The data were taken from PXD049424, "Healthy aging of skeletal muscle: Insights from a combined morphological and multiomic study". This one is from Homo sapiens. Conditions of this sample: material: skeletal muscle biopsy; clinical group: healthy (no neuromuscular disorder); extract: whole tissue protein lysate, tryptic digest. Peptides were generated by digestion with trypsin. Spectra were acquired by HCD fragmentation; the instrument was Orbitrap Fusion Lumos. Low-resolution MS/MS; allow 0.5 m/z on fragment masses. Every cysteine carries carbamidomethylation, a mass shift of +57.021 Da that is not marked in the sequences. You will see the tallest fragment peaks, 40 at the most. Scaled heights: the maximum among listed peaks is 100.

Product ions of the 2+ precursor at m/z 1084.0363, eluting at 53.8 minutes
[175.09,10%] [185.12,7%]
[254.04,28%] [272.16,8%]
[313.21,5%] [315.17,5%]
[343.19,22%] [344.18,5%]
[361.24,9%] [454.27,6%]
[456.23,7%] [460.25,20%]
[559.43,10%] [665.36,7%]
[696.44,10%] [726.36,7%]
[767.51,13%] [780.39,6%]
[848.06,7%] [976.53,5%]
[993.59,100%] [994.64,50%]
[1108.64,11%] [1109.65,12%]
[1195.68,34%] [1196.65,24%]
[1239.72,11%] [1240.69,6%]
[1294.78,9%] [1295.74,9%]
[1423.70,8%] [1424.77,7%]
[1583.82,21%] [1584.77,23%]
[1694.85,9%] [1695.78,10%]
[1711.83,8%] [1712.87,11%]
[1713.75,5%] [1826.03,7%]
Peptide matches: {"GTLALQCEVSDPEAHVVWR": "almost certain, 99%"}
Formula: C94H147N27O30S
Theoretical neutral mass: 2166.0528 Da
Precursor error: +2.4 ppm
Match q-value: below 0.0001
Precursor neutral mass: 2166.058 Da
Order taken from the database: G1-L3, P12-E13
Peak assignments: 175.09 (y1), 254.04 (b3-H2O), 272.16 (b3), 315.17 (a4), 343.19 (b4), 361.24 (y2), 456.23 (b5), 460.25 (y3), 559.43 (y4), 696.44 (y5), 726.36 (b7-H2O), 767.51 (y6), 976.53 (y8-NH3), 993.59 (y8), 994.64 (y8 M+1), 1108.64 (y9), 1195.68 (y10), 1196.65 (y10 M+1), 1294.78 (y11), 1295.74 (y11 M+1), 1423.70 (y12), 1424.77 (y12 M+1), 1583.82 (y13), 1584.77 (y13 M+1), 1694.85 (y14-NH3), 1695.78 (y14-NH3 M+1), 1711.83 (y14), 1712.87 (y14 M+1)